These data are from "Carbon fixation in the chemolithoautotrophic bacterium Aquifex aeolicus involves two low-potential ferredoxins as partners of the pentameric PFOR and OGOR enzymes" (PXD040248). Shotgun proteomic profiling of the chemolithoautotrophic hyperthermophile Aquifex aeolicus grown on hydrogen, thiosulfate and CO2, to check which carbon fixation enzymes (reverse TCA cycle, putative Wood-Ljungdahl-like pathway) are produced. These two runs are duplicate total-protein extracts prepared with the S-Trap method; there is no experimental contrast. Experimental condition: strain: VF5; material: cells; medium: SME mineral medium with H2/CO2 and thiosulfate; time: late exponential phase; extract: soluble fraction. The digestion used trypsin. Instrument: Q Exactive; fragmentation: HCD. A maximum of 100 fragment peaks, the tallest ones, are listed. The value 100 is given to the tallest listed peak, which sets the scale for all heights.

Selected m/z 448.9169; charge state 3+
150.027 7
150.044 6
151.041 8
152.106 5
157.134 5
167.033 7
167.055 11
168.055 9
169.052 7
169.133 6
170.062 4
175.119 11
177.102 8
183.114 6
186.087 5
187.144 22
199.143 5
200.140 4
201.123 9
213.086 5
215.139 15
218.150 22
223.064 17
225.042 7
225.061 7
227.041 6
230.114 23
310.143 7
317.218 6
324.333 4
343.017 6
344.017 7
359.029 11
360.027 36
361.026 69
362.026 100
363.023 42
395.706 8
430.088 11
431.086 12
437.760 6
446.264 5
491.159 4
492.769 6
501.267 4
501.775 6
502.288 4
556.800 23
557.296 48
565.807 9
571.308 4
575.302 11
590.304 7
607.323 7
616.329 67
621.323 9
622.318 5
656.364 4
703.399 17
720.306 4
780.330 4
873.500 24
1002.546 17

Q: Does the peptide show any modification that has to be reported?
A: No.

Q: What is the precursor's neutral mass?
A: The m/z less the proton mass (1.00728), all multiplied by 3, is 1343.729 Da.

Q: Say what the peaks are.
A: 218.150 [y2 +AK]; 317.218 [y3 +V]; 446.264 [y4 +E]; 575.302 [y5 +E]; 703.399 [y6 +K]; 873.500 [y8 +GI]; 1002.546 [y9 +E]; 501.775 [y9²⁺]; 565.807 [y10²⁺ +Q]; 616.329 [y11²⁺ +T]; 215.139 [b2 +LT]; 200.140 [y2-H2O]; 201.123 [y2-NH3]; 557.296 [y5-H2O]; 492.769 [y9-H2O²⁺]; 556.800 [y10-H2O²⁺]; 607.323 [y11-H2O²⁺]; 187.144 [a2]

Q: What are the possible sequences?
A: LTQEGIKEEVAK
Posterior probability: 99%

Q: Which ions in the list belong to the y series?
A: y2, y3, y4, y5, y6, y8, y9, y10 and y11.